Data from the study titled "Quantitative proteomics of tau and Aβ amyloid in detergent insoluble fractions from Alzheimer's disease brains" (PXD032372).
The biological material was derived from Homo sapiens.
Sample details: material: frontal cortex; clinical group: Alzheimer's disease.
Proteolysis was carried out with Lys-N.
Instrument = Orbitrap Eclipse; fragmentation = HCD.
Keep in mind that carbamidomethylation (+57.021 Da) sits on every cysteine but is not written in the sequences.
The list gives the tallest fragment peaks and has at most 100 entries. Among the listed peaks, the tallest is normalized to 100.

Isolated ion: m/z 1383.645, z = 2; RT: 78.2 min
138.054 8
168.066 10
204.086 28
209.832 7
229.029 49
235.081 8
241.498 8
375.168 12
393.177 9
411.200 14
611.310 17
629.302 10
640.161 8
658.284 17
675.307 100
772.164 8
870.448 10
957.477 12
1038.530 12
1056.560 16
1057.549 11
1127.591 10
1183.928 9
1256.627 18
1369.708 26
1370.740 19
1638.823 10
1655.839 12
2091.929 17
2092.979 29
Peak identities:
* 393.18 = y3 +QM[Oxidation]V
* 675.31 = y6 +PAN
* 629.30 = b5
* 870.45 = b7 +QL
* 957.48 = b8 +S
* 1127.59 = b10 +VA
* 1256.63 = b11 +E
* 1369.71 = b12 +I
* 1655.84 = b15 +TNA
* 375.17 = y3-H2O
* 611.31 = y6-CH4SO
* 658.28 = y6-NH3
* 1038.53 = b9-H2O
* 1638.82 = b15-NH3
* 411.20 = int(PANQ)
Likeliest peptide: KAYHEQLSVAEITNACFEPANQM[Oxidation]V 90%
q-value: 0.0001
Order not fixed by the main ion series: K1-E5, Q6-L7, V9-A10, T13-A15, C16-E18, P19-N21, Q22-V24